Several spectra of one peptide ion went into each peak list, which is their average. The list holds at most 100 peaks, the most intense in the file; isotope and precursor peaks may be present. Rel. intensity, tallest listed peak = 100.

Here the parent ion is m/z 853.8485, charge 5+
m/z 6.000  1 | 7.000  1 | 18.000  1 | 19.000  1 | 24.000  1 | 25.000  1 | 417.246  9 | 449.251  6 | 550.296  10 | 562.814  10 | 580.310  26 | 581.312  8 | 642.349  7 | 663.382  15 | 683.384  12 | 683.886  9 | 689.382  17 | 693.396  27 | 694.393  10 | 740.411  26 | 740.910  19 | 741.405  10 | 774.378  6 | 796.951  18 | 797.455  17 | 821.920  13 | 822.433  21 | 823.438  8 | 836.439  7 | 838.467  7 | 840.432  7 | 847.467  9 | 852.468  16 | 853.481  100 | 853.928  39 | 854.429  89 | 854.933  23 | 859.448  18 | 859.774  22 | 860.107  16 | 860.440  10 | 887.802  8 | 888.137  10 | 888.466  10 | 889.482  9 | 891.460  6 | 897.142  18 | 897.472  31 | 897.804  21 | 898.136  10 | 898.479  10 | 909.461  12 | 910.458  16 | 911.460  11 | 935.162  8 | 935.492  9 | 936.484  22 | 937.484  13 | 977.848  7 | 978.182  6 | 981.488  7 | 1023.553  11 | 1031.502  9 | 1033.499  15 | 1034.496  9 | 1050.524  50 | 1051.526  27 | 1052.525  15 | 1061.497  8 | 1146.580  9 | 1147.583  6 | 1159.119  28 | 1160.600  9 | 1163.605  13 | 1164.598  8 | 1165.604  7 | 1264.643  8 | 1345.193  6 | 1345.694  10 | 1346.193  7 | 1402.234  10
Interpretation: IADHLLPHLNLQNITTMAEQHQGIIQATINNELYEIR (high)
Theoretical neutral mass: 4264.2063 Da
Cleavages seen: 19 of 36
Species: Escherichia coli
Order taken from the database: I1-L5, P7-H8, L9-N10, L11-Q12, T16-Q22, I25-A27, E35-R37
Fragment annotation: [(417.246, "y3"), (580.310, "y4"), (693.396, "y5"), (822.433, "y6"), (936.484, "y7"), (1050.524, "y8"), (1163.605, "y9"), (1264.643, "y10"), (550.296, "b5"), (663.382, "b6"), (449.251, "b8++"), (562.814, "b10++"), (683.384, "b12++"), (740.411, "b13++"), (796.951, "b14++"), (847.467, "b15++"), (840.432, "b22+++"), (859.448, "b23+++"), (1345.193, "b24++"), (897.142, "b24+++"), (1033.499, "y8-NH3"), (1146.580, "y9-NH3"), (836.439, "y14-H2O++"), (838.467, "b15-H2O++"), (889.482, "b16-NH3++"), (581.312, "y4 isotope"), (683.886, "b12++ isotope"), (694.393, "y5 isotope"), (740.910, "b13++ isotope"), (741.405, "b13++ 2nd isotope"), (797.455, "b14++ isotope"), (823.438, "y6 isotope"), (859.774, "b23+++ isotope"), (860.107, "b23+++ 2nd isotope"), (860.440, "b23+++ 3rd isotope"), (897.472, "b24+++ isotope"), (897.804, "b24+++ 2nd isotope"), (898.136, "b24+++ 3rd isotope"), (937.484, "y7 isotope"), (1034.496, "y8-NH3 isotope"), (1051.526, "y8 isotope"), (1052.525, "y8 2nd isotope"), (1147.583, "y9-NH3 isotope"), (1164.598, "y9 isotope"), (1165.604, "y9 2nd isotope"), (1345.694, "b24++ isotope"), (1346.193, "b24++ 2nd isotope")]

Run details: Sample species: Escherichia coli. Ion dissociation was performed by HCD.